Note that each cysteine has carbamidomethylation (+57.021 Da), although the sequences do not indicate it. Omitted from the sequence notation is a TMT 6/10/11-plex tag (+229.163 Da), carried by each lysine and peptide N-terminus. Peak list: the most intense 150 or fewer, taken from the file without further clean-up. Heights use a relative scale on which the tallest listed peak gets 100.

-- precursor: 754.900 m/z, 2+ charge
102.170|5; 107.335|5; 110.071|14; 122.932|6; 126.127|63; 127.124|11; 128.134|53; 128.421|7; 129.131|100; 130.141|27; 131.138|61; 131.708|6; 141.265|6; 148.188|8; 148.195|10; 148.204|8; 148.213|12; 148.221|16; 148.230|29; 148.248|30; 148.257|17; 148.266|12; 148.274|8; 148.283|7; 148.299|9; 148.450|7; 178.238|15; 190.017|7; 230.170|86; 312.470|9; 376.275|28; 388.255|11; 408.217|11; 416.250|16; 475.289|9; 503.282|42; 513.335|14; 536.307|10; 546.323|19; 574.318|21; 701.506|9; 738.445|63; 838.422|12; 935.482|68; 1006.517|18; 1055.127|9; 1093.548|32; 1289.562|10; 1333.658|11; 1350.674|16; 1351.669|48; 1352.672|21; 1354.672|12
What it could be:
1) WSAPSGASCK (99%)
Calculated monoisotopic mass: 1507.7859 Da
Matched intensity: 59%
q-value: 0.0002
From protein: Peroxisomal bifunctional enzyme (EHHADH, A0ABI8A615)
Position in protein: 364-373
Fragment assignments: reporter at 129.131 | tag ion at 230.170 | y7 at 935.482 | reporter at 126.127 | reporter at 131.138 | reporter at 128.134 | b2 at 503.282 | y9 at 1093.548 | y1 at 376.275 | reporter at 130.141 | b3 at 574.318 | a3 at 546.323 | y8 at 1006.517 | b1 at 416.250 | y6 at 838.422 | a1 at 388.255 | reporter at 127.124 | y2 at 536.307 | a2 at 475.289

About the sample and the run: Sample organism: Felis catus. Experimental condition: material: kidney medulla. The enzyme used for digestion was trypsin. Instrument used: Orbitrap Fusion Lumos.